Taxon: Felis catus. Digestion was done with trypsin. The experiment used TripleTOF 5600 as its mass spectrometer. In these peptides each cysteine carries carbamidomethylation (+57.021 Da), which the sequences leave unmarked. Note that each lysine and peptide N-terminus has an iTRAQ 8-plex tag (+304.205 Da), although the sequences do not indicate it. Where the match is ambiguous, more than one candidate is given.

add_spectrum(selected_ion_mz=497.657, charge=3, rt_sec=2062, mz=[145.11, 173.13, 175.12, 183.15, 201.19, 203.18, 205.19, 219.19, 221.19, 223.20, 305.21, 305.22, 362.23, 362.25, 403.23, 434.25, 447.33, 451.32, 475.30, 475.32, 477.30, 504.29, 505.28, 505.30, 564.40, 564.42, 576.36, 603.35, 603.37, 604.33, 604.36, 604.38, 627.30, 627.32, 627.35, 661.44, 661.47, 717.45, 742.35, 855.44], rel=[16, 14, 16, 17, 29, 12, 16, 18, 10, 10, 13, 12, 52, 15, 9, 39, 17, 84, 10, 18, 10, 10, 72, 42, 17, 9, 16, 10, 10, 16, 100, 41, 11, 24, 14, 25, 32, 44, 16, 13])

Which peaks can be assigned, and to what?
| m/z | ion |
|---|---|
| 434.25 | b1 |
| 451.32 | y1 |
| 477.30 | a2 |
| 505.30 | b2 |
| 564.40 | y2 |
| 576.36 | a3 |
| 604.36 | b3 |
| 661.47 | y3 |
| 717.45 | b4 |

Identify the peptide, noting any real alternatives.
EAVILPIK 99%

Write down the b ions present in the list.
b1, b2, b3 and b4.